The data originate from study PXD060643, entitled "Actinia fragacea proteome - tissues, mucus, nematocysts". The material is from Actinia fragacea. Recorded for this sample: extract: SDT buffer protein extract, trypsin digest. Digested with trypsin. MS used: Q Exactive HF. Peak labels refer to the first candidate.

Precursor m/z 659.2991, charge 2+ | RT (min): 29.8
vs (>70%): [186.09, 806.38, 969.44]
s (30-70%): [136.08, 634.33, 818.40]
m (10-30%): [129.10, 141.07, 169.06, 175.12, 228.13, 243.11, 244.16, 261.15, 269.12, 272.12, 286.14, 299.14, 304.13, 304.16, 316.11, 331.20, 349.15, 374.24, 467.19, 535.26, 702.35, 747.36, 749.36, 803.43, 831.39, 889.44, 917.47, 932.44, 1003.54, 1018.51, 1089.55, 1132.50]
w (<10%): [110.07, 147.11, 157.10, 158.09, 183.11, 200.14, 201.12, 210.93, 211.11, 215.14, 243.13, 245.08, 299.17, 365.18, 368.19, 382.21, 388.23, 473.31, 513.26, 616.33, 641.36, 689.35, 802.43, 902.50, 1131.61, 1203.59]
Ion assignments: 136.08 immonium Y, 158.09 a2, 169.06 b2-NH3, 175.12 y1, 183.11 int. TV-H2O, 186.09 b2, 201.12 int. TV, 272.12 int. GDV, 349.15 b3, 535.26 y4, 634.33 y5, 749.36 y6, 806.38 y7, 969.44 y8, 1132.50 y9
Best match: ANYYGDVC[Carbamidomethyl]TVR
How sure: 99%
Modifications: carbamidomethylation on C8; Mass error: +1.3 ppm; Protein match: Sushi, von Willebrand factor type A, EGF and pentraxin domain-containing protein 1-like (LOC116304347, A0A6P8IUS3); Precursor neutral mass: 1316.584 Da; Residues whose order the peaks leave open: A1-N2, C8-V10
Likely interfering peptide: DEALAESGELQR (2+), giving 245.08 b2, 316.11 b3, 689.35 y6, 818.40 y7, 889.44 y8